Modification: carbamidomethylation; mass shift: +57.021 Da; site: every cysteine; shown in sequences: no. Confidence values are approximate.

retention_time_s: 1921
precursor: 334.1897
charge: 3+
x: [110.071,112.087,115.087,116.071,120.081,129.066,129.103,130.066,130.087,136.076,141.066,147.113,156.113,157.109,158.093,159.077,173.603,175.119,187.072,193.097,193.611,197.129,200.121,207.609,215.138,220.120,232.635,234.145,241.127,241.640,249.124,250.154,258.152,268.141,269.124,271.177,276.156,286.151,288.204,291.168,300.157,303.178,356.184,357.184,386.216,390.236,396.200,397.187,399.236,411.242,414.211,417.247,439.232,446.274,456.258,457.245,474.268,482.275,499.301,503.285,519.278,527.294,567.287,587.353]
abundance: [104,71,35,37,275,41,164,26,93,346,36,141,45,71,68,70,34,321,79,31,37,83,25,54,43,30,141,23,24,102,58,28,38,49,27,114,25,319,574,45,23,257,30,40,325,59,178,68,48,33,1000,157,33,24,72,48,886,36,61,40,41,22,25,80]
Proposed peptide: REQIGEIR [high]
Modifications: none; Elemental formula: C41H73N15O14; Error: +1.1 ppm; Explained intensity: 65%; Bond coverage: 6 of 7; Protein: Lamin Dm0 (101743323, A0A8R1WPW6); Precursor neutral mass: 999.547 Da; Order not fixed by the main ion series: R1-E2
Annotation: 175.119 [y1], 288.204 [y2], 417.247 [y3], 474.268 [y4], 587.353 [y5], 286.151 [b2], 414.211 [b3], 207.609 [b3 2+], 527.294 [b4], 357.184 [b6 2+], 157.109 [y1-H2O], 158.093 [y1-NH3], 271.177 [y2-NH3], 399.236 [y3-H2O], 200.121 [y3-H2O 2+], 456.258 [y4-H2O], 457.245 [y4-NH3], 268.141 [b2-H2O], 269.124 [b2-NH3], 396.200 [b3-H2O], 397.187 [b3-NH3], 567.287 [b5-NH3], 386.216 [a3], 499.301 [a4], 159.077 [int. GE-CO], 187.072 [int. GE], 300.157 [int. IGE], 112.087 [Imm-R-NH3]

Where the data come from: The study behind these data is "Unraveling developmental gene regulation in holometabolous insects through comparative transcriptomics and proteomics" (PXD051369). Species: Bombyx mori. Experimental condition: material: whole animal; time: pupa, day 3 post-pupation; stage: pupa. Proteins were digested with trypsin. Acquisition details: instrument Orbitrap Exploris 480, fragmentation HCD.